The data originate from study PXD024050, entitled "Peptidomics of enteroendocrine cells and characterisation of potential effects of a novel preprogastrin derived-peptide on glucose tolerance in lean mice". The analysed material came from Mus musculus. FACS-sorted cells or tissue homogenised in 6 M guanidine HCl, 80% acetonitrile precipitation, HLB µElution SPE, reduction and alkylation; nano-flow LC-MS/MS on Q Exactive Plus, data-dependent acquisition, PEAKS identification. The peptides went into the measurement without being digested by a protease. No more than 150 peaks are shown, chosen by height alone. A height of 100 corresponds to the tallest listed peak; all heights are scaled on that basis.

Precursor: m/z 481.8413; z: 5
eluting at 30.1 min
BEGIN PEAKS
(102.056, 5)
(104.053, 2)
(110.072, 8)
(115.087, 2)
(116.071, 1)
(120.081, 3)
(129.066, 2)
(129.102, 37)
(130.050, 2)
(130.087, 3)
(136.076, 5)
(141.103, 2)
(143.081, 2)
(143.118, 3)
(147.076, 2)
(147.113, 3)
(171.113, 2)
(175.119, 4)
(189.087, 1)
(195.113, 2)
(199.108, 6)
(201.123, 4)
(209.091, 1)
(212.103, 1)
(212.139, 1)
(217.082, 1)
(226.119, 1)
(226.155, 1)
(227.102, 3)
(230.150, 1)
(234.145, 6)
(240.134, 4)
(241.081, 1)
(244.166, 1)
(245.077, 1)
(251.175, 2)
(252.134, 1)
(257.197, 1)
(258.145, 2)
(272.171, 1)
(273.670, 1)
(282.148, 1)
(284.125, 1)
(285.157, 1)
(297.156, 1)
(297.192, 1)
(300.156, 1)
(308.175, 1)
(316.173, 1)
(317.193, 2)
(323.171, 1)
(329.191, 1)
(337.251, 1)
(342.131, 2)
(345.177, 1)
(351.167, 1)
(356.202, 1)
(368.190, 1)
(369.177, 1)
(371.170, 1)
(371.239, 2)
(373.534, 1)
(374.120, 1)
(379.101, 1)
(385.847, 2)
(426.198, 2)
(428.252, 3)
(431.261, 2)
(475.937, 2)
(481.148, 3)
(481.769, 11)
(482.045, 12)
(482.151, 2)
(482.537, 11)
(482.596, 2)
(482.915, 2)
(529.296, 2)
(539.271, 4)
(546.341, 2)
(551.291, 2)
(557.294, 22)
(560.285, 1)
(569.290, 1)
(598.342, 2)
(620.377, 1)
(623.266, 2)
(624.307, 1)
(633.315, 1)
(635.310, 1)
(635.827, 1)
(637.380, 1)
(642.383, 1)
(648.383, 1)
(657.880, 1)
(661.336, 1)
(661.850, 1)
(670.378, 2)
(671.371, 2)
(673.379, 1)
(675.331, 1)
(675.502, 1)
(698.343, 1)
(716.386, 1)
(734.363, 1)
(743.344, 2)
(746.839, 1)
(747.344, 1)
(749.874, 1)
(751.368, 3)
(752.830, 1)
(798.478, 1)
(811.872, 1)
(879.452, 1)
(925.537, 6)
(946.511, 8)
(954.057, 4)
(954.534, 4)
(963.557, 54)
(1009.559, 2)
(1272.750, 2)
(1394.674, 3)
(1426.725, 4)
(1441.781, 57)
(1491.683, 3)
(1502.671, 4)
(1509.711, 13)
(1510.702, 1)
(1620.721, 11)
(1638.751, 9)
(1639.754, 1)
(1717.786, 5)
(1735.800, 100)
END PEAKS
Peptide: KEGLELPEDEEEKKKMEESK
How sure: 0.99
Elemental formula: C101H169N25O40S
Mass error: +0.9 ppm
Matched intensity: 48%
Cleavages seen: 13 of 19
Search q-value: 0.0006
Protein match: Heat shock protein HSP 90-beta (Hsp90ab1, P11499)
Protein positions: 538-557
Protein's organism: Mus musculus
Assignments: 102.056 [imm E], 104.053 [imm M], 129.102 [y1-H2O], 130.087 [y1-NH3], 143.118 [int. GL-CO], 147.113 [y1], 171.113 [int. GL], 189.087 [int. ES-CO], 199.108 [int. PE-CO], 209.091 [int. PE-H2O], 217.082 [int. ES], 227.102 [int. PE], 230.150 [a2], 234.145 [y2], 240.134 [b2-H2O], 245.077 [int. ED], 257.197 [int. KK], 258.145 [b2], 297.156 [b3-H2O], 300.156 [int. EGL], 342.131 [int. PED], 345.177 [y3-H2O], 374.120 [int. EDE], 428.252 [b4], 529.296 [a5], 557.294 [b5], 560.285 [y9-NH3++], 623.266 [y5], 633.315 [y10++], 642.383 [a6], 670.378 [b6], 746.839 [y12-NH3++], 751.368 [y6], 879.452 [y7], 1394.674 [y11], 1491.683 [y12-H2O], 1509.711 [y12], 1510.702 [y12 iso1], 1620.721 [y13-H2O], 1638.751 [y13], 1639.754 [y13 iso1], 1717.786 [y14-H2O], 1735.800 [y14]